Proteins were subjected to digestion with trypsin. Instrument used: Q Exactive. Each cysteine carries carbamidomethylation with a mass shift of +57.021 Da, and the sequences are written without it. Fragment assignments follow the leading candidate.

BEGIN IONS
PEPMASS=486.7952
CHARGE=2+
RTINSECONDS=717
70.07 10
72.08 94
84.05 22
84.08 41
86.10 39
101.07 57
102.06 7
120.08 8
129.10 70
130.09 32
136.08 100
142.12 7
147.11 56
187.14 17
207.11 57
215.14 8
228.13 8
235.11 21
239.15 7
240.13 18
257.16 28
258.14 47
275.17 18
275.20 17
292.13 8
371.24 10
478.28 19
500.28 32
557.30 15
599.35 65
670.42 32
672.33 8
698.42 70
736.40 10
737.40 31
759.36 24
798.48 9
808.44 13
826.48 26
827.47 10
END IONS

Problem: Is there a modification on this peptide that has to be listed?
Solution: No, nothing to report.

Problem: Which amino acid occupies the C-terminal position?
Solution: Lysine, i.e. K.

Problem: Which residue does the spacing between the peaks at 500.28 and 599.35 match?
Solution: Observed difference: 99.07. Matching residue: valine (V). Residue mass: 99.07.

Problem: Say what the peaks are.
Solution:
m/z 72.08: V immonium
m/z 84.05: E-H2O immonium
m/z 84.08: K-NH3 immonium
m/z 86.10: L/I immonium
m/z 101.07: Q immonium
m/z 102.06: E immonium
m/z 129.10: y1-H2O+
m/z 130.09: y1-NH3+
m/z 147.11: y1+
m/z 187.14: internal-IT-CO
m/z 215.14: internal-IT
m/z 228.13: internal-VQ
m/z 257.16: y2-H2O+
m/z 258.14: y2-NH3+
m/z 275.17: y2+
m/z 371.24: b3+
m/z 478.28: precursor-NH3++
m/z 500.28: b4+
m/z 599.35: b5+
m/z 670.42: a6+
m/z 698.42: b6+
m/z 798.48: y7-H2O+
m/z 826.48: b7+

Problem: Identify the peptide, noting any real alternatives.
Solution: {"RITEVVQK": 0.99}

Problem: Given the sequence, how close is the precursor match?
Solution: The calculated m/z is 486.7955, so the error is -0.5 ppm.

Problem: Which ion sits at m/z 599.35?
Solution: Peak m/z 599.35 -> b5+: the first 5 residues (RITEV), charge 1+.

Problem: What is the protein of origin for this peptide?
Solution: Ribosome-recycling factor (frr, Q1D1I2), residues 155 to 162.